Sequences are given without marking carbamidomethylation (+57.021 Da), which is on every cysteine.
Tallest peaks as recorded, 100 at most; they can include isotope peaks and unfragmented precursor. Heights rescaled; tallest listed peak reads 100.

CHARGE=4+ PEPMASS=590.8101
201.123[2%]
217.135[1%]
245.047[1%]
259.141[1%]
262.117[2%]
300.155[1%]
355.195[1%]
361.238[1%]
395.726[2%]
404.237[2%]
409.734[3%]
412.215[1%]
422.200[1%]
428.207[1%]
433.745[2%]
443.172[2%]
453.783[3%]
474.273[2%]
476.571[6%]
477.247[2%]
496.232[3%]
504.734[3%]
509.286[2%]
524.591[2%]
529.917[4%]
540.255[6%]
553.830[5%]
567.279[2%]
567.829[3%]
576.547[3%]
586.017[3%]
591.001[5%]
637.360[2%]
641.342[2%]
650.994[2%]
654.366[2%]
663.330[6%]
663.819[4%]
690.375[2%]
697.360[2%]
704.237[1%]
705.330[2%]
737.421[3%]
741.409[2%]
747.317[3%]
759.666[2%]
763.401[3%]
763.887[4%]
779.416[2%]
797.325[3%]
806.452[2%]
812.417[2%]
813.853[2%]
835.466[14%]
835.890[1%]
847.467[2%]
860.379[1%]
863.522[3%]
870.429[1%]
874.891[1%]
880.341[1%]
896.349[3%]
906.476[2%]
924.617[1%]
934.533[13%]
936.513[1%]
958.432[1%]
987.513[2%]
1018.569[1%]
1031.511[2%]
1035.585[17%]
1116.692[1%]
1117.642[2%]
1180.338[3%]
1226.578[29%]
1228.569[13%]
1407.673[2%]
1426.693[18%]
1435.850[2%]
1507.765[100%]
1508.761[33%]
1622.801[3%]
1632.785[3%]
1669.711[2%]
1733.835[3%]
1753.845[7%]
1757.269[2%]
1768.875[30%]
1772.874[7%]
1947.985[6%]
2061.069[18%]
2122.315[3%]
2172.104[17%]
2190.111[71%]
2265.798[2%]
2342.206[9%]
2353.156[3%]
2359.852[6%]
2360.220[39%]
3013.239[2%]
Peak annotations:
504.734 → y9++
540.255 → y10++
1226.578 → y11+
663.330 → y12++
1426.693 → y13+
1947.985 → y17+
2061.069 → y18+
2190.111 → y19+
300.155 → b3+
835.466 → b7+
934.533 → b8+
1035.585 → b9+
567.829 → b10++
741.409 → b13++
201.123 → y2-NH3+
705.330 → y13-NH3++
1507.765 → y14-H2O+
2172.104 → y19-H2O+
1018.569 → b9-NH3+
509.286 → b9-H2O++
2360.220 → precursor+
1508.761 → y14-H2O+ isotope
Sequences that fit:
1. GLELHAK(+86.04)VTVFAEGCHGHLAK, probability 90%
Modified residues: hydroxyisobutyrylation on K7
Mass error: +0.3 ppm
Share of listed intensity explained: 64%
Cleavages seen: 10 of 20
Source protein: Electron transfer flavoprotein-ubiquinone oxidoreductase, mitochondrial (Etfdh, Q921G7)

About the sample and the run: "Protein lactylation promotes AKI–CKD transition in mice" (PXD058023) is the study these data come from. Species of origin: Mus musculus. Sample conditions: material: kidney. Peptides were generated by digestion with trypsin. The instrument in this experiment was timsTOF Pro. Processing: isotope clusters collapsed and converted to charge 1; other peaks left as measured.